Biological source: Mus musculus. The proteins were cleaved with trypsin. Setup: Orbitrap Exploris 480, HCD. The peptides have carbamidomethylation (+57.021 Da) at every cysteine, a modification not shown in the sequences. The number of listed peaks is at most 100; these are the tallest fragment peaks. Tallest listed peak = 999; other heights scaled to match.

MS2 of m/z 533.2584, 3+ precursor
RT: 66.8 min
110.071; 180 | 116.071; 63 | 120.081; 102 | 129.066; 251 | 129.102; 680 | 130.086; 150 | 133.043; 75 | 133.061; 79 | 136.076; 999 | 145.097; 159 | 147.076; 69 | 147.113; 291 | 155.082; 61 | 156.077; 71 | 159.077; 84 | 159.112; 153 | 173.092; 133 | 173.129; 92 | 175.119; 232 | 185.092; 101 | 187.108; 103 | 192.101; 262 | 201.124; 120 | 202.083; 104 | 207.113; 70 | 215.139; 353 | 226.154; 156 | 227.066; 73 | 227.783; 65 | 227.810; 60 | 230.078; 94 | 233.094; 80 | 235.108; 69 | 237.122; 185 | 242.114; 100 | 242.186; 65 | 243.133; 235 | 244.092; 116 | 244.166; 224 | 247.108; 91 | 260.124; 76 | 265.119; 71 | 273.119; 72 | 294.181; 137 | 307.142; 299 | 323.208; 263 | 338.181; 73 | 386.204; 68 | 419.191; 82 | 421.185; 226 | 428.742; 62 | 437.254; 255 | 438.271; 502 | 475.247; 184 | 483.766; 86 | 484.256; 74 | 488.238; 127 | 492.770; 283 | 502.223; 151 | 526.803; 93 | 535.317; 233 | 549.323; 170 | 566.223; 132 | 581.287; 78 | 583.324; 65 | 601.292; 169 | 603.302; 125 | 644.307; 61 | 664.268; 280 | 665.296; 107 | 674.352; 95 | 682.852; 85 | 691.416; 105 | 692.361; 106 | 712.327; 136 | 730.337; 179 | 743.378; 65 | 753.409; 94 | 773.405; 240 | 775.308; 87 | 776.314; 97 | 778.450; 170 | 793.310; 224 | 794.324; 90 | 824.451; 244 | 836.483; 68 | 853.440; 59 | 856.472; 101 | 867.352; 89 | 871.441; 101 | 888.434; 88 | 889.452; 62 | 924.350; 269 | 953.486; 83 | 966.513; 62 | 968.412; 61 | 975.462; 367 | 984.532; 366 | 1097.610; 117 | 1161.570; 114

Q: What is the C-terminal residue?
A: R, that is, arginine.

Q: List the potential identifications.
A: {"YTTASVSDGLQHYR": 0.99}

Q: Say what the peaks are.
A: 110.07 [H immonium]; 136.08 [Y immonium]; 175.12 [y1]; 237.12 [a2]; 242.11 [TAS-H2O internal]; 247.11 [b2-H2O]; 260.12 [TAS internal]; 265.12 [b2]; 338.18 [y2]; 419.19 [b4-H2O]; 475.25 [y3]; 488.24 [y8++]; 581.29 [y10++]; 603.30 [y4]; 712.33 [b13++]; 773.41 [y6]; 888.43 [y7]; 975.46 [y8]; 1161.57 [y10]

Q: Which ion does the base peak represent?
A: The m/z 136.076 peak is Y immonium, meaning the immonium ion of tyrosine.

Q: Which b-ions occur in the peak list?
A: b2 and b13.

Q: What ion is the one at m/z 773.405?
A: mz=773.405; ion=y6; description=the last 6 residues (GLQHYR), charge 1+